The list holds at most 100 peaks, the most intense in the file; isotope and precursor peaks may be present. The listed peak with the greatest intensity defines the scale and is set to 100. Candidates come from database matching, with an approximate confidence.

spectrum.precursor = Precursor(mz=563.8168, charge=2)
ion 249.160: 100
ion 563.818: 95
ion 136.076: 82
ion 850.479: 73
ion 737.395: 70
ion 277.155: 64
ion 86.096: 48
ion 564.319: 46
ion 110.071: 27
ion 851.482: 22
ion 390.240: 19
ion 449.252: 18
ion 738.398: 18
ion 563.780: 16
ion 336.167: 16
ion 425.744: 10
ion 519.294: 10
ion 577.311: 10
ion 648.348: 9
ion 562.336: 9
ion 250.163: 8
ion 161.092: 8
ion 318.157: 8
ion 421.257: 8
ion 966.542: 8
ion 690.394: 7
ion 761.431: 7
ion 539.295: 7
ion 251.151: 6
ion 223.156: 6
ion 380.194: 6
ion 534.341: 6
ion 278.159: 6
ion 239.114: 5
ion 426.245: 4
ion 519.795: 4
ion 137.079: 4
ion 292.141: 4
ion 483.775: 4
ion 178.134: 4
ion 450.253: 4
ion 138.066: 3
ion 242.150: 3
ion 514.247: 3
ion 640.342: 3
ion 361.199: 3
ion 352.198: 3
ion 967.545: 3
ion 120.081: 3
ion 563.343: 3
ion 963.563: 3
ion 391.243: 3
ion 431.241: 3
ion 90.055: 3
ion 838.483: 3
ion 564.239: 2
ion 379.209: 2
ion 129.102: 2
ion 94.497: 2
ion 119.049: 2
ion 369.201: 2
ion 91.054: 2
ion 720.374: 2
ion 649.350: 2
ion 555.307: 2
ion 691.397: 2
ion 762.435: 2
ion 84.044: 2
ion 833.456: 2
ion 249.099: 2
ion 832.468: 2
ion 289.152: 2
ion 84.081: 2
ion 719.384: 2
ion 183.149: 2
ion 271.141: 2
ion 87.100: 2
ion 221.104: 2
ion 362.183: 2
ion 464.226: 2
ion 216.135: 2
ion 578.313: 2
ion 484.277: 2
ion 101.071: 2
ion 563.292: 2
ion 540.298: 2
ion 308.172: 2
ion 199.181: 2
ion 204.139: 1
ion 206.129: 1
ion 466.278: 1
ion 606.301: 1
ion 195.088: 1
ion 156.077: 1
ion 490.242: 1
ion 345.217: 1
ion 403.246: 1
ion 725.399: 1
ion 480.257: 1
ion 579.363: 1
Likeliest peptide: YILPTHIQAA [near certain]
Modifications: none | Theoretical neutral mass: 1125.6182 Da | Mass error: +0.7 ppm | Matched intensity: 87% | Protein match: Carnitine O-palmitoyltransferase 1, liver isoform (CPT1A, P50416) | Location: 261-270 | Protein's organism: Homo sapiens | Measured neutral mass: 1125.619 Da
Peaks accounted for: 84.04 -> imm(Q-NH3), 86.10 -> imm(L/I), 87.10 -> imm(L/I) 13C, 90.06 -> y1, 101.07 -> imm(Q), 110.07 -> imm(H), 136.08 -> imm(Y), 137.08 -> imm(Y) 13C, 161.09 -> y2, 221.10 -> internal TH-H2O, 223.16 -> internal HI-CO, 239.11 -> internal TH, 242.15 -> internal IQ, 249.16 -> a2, 250.16 -> a2 13C, 251.15 -> internal HI, 271.14 -> y3-H2O, 277.16 -> b2, 278.16 -> b2 13C, 289.15 -> y3, 318.16 -> internal PTH-H2O, 336.17 -> internal PTH, 352.20 -> internal THI, 369.20 -> y7++, 379.21 -> internal HIQ, 390.24 -> b3, 391.24 -> b3 13C, 425.74 -> y8++, 426.25 -> y8++ 13C, 449.25 -> internal LPTH, 450.25 -> internal LPTH 13C, 480.26 -> internal THIQ, 483.78 -> b8++, 484.28 -> b8++ 13C, 519.29 -> b9++, 519.80 -> b9++ 13C, 539.30 -> y5, 540.30 -> y5 13C, 555.31 -> p-NH3++, 563.82 -> p++, 564.32 -> p++ 13C, 577.31 -> internal PTHIQ, 578.31 -> internal PTHIQ 13C, 640.34 -> y6, 648.35 -> internal PTHIQA, 649.35 -> internal PTHIQA 13C, 719.38 -> y7-H2O, 720.37 -> y7-NH3, 725.40 -> b6, 737.40 -> y7, 738.40 -> y7 13C, 832.47 -> y8-H2O, 833.46 -> y8-NH3, 838.48 -> b7, 850.48 -> y8, 851.48 -> y8 13C, 963.56 -> y9, 966.54 -> b8, 967.55 -> b8 13C

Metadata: The biological material was derived from Homo sapiens. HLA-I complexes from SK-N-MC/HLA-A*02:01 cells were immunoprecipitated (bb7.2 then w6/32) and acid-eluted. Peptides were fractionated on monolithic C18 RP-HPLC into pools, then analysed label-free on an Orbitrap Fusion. Recorded for this sample: run type: fraction series; strain: SK-N-MC expressing HLA-A*02:01; material: cells; health: Ewing sarcoma; treatment: interferon gamma; dose: 100 IU/mL; time: 24 h; extract: HLA class I peptides (bb7.2 immunoprecipitation); fraction: 10. No digest: the peptides were measured without adding a protease. Instrument and fragmentation method: Orbitrap Fusion, HCD.